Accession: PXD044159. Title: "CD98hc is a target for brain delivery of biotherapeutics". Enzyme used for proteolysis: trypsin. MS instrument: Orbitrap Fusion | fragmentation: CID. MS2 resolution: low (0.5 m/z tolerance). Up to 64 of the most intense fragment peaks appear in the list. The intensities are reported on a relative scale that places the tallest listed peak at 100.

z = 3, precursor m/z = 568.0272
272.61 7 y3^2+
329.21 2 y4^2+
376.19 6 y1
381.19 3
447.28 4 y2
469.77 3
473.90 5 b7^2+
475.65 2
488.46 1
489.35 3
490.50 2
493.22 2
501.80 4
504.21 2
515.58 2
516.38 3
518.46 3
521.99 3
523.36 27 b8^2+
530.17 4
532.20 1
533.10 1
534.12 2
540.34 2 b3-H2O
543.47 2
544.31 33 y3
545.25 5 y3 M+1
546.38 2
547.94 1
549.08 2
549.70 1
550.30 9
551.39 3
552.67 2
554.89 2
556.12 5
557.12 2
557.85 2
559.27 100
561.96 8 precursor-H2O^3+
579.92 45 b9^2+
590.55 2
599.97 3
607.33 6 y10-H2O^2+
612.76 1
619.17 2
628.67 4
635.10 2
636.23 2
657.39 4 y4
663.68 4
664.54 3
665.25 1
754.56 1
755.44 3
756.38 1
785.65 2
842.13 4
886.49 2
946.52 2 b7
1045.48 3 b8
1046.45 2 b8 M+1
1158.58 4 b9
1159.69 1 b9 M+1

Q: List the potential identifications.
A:
* [+229.1629]-QLSALGFVIPAK[+229.1629] (prob. 0.99)

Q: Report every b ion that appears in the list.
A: b7, b8 and b9.

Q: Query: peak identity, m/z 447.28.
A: The ion at m/z 447.28 is y2, corresponding to the last 2 residues (AK), charge 1+.